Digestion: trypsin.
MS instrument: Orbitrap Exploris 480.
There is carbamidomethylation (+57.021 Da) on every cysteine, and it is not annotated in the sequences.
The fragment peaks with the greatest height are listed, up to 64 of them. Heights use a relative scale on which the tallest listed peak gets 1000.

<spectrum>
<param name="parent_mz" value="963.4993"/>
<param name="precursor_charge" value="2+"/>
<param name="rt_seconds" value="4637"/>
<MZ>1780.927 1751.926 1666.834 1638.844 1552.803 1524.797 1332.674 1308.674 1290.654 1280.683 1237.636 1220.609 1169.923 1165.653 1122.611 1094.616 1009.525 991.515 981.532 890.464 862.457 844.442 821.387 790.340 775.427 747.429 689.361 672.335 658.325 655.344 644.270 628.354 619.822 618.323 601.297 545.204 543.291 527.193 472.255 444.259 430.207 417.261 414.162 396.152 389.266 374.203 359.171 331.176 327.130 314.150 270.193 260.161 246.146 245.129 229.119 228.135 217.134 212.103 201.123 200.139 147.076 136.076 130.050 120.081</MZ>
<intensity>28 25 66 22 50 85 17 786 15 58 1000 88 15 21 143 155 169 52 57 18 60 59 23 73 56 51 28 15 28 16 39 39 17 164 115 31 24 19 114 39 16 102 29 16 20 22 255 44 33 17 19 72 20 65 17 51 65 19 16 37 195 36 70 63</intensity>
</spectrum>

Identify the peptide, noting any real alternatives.
RLFPNFSFIDAPFNLQ [99%]

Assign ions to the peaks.
120.081	Imm-F
130.050	y1-NH3
147.076	y1
200.139	int(NL-CO)
201.123	int(ID-CO)
212.103	int(PN)
217.134	int(FP-CO)
228.135	int(NL)
229.119	int(ID)
245.129	int(FP)
260.161	y2
270.193	b2
359.171	int(FPN)
374.203	y3
389.266	a3
417.261	b3
430.207	int(APFN)
472.255	int(LFPN)
601.297	y5-NH3
618.323	y5
628.354	b5
672.335	y6-NH3
689.361	y6
747.429	a6
775.427	b6
844.442	b7-H2O
862.457	b7
890.464	b15++
981.532	a8
991.515	b8-H2O
1009.525	b8
1094.616	a9
1122.611	b9
1220.609	b10-NH3
1237.636	b10
1280.683	a11
1290.654	b11-H2O
1308.674	b11
1524.797	a13
1552.803	b13
1638.844	a14
1666.834	b14